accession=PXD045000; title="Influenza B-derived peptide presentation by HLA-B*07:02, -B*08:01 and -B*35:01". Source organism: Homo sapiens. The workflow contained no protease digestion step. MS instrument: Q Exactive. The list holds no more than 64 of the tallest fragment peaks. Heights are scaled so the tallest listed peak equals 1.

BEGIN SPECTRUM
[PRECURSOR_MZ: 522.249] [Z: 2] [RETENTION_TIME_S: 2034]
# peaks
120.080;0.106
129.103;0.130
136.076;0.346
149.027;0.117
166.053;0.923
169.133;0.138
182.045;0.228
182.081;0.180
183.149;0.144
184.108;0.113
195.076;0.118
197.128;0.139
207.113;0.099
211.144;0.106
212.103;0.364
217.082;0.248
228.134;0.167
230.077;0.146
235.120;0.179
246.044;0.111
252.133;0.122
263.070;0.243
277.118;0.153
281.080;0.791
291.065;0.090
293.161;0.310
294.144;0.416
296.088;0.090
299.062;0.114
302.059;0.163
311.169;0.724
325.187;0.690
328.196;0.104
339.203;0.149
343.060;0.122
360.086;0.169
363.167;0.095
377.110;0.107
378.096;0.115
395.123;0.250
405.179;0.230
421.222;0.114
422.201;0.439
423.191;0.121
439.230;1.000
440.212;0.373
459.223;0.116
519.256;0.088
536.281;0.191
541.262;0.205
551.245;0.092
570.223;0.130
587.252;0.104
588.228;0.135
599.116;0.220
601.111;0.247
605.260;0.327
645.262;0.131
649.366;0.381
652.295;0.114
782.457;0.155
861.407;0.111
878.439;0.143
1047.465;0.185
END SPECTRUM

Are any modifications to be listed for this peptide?
Yes, it has oxidation on M9.

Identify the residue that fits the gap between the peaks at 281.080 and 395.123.
A gap of 114.043 fits asparagine (N), residue mass 114.043.

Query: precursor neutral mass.
1042.483 Da, calculated as (m/z − 1.00728) × 2.

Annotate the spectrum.
  166.053 y(1)
  281.080 y(2)
  395.123 y(3)
  605.260 y(5)
  212.103 b(2)
  311.169 b(3)
  439.230 b(4)
  536.281 b(5)
  649.366 b(6)
  878.439 b(8)
  217.082 y(2)-CH4SO
  263.070 y(2)-H2O
  377.110 y(3)-H2O
  378.096 y(3)-NH3
  541.262 y(5)-CH4SO
  587.252 y(5)-H2O
  588.228 y(5)-NH3
  195.076 b(2)-NH3
  293.161 b(3)-H2O
  294.144 b(3)-NH3
  421.222 b(4)-H2O
  422.201 b(4)-NH3
  519.256 b(5)-NH3
  861.407 b(8)-NH3
  184.108 a(2)
  169.133 internal PV-CO
  183.149 internal PI-CO
  197.128 internal PV
  211.144 internal PI
  228.134 internal VQ
  230.077 internal ND
  325.187 internal PVQ
  339.203 internal QPI
  440.212 internal PIND

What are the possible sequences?
1. NPVQPINDM[+15.9949], probability 0.99

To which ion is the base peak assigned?
m/z: 439.230 | Ion: b(4) | Description: the first 4 residues (NPVQ), charge 1+